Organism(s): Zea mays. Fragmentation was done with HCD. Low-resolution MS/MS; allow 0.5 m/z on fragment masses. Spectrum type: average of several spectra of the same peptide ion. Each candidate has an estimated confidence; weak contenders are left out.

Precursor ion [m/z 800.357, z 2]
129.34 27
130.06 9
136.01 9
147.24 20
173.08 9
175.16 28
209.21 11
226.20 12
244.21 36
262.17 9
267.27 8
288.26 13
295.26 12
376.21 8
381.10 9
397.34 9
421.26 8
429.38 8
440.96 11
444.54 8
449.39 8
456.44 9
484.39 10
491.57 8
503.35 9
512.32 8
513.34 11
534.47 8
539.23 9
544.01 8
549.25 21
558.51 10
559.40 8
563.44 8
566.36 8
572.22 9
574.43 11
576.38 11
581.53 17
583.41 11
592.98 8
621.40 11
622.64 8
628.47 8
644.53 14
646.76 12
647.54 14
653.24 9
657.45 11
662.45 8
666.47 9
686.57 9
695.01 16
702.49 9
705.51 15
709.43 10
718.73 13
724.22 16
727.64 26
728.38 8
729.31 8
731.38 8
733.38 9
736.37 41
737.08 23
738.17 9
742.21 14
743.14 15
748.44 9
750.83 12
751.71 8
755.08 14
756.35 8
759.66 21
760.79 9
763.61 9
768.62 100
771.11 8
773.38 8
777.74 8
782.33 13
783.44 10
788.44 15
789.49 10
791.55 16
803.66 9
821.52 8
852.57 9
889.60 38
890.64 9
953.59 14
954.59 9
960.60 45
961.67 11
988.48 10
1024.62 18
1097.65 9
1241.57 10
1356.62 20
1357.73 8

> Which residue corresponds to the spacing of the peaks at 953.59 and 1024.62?
Difference 71.03, in line with alanine (A) (residue mass 71.04).

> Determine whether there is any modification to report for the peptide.
Yes, report oxidation on M1 and oxidation on M8.

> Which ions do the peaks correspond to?
y_1 at 175.16; a_2 at 267.27; y_2 at 288.26; b_2 at 295.26; b_4-H2O at 421.26; y_4 at 503.35; y_5 at 574.43; b_5 at 576.38; y_10 2+ at 581.53; y_6 at 705.51; b_7 at 748.44; precursor-H2O 2+ at 791.55; y_7 at 852.57; y_8 at 953.59; y_8 isotope at 954.59; y_9 at 1024.62; b_10 at 1097.65

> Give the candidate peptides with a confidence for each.
M(+15.99)FGSHATM(+15.99)MANTLR
Certainty: 85%
Alternative assignments: M(+15.99)FGSHATMM(+15.99)ANTLR [10%]
These differ only in where the modification sits.

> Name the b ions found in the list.
b2, b5, b7 and b10.

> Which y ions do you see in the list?
y1, y2, y4, y5, y6, y7, y8, y9 and y10.

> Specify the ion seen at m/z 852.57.
The ion at m/z 852.57 is y_7, corresponding to the last 7 residues (MMANTLR), charge 1+.